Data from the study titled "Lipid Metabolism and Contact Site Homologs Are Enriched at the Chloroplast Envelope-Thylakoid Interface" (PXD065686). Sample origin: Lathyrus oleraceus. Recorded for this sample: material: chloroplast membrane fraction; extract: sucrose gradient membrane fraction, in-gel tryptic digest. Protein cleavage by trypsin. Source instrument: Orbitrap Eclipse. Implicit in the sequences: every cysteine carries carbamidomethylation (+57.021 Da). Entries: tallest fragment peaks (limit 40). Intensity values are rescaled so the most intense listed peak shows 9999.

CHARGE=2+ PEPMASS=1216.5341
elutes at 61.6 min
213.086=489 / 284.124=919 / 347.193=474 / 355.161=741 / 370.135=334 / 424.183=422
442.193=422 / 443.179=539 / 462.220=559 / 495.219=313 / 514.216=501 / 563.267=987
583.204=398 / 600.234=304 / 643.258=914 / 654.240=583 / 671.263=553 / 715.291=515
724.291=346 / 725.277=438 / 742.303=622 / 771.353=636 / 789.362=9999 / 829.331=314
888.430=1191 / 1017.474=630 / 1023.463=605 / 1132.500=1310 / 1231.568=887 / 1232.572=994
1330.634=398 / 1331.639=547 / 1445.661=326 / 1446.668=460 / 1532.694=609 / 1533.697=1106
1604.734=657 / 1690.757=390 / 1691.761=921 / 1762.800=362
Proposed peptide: ADSNPDAASASDVVDEVPETDAEK (99%)
Monoisotopic mass: 2431.0511 Da | Mass error: +1.1 ppm | Protein's organism: Pisum sativum | Residues the ladder does not order: A1-A7, P18-E19, A22-K24
Fragment ions: y(3) = 347.19, y(4) = 462.22, y(5) = 563.27, y(7) = 789.36, y(8) = 888.43, y(9) = 1017.47, y(10) = 1132.50, y(11) = 1231.57, y(12) = 1330.63, y(13) = 1445.66, y(14) = 1532.69, y(16) = 1690.76, b(7) = 671.26, b(8) = 742.30, b(9) = 829.33, y(7)-H2O = 771.35, b(4)-H2O = 370.14, b(6)-NH3 = 583.20, b(7)-NH3 = 654.24, b(8)-H2O = 724.29, b(8)-NH3 = 725.28, internal-PD = 213.09, internal-PDA = 284.12, internal-PDAA = 355.16, internal-PDAAS = 442.19, internal-PETD = 443.18, internal-PETDA = 514.22, internal-PETDAE = 643.26, y(11) iso1 = 1232.57, y(12) iso1 = 1331.64, y(13) iso1 = 1446.67, y(14) iso1 = 1533.70